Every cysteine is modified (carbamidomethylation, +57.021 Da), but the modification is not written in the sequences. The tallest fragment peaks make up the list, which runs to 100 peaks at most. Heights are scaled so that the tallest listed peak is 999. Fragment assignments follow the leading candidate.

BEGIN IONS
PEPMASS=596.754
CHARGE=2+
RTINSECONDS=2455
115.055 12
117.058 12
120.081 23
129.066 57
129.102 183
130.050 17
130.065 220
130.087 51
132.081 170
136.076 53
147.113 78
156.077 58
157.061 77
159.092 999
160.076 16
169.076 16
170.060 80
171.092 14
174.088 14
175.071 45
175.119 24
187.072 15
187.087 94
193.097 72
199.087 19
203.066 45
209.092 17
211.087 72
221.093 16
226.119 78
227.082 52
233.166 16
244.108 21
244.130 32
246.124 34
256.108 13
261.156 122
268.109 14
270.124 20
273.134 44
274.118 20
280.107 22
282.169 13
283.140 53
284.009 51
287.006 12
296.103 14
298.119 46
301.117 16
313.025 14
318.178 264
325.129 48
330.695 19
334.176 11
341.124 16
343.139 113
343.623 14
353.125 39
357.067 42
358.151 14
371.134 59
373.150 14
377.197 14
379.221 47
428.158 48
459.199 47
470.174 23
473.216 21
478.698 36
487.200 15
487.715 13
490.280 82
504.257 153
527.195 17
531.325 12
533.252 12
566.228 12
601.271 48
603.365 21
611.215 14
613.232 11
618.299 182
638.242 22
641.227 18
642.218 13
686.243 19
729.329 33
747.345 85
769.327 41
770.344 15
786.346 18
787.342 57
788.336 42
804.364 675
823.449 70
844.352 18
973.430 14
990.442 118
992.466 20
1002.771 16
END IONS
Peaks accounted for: y1 147.113, y2 261.156, y3 318.178, y4 504.257, y5 618.299, y6 747.345, y7 804.364, y8 990.442, b2 203.066, y1-H2O 129.102, y1-NH3 130.087, y2-NH3 244.130, y5-NH3 601.271, y6-H2O 729.329, y7-H2O 786.346, y7-NH3 787.342, b3-H2O 371.134, b4-H2O 428.158, a2 175.071, internal GE 187.072, internal WG 244.108, internal SW-CO 246.124, internal SW-H2O 256.108, internal SW 274.118, internal NWG 358.151, internal WGE 373.150, immonium W 159.092
Putative peptide: N[Deamidated]SWGENWGNK (confident)
Theoretical neutral mass: 1191.4945 Da | Share of listed intensity explained: 57% | Bond coverage: 8 of 9 | Protein match: Cathepsin K (CTSK, P43235) | Location: 296-305 | Taxon: Homo sapiens | Observed mass: 1191.493 Da | Stretches of unproven order: N1-S2

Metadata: Sample species: Homo sapiens. The proteins were cleaved with trypsin. Fragmentation by HCD.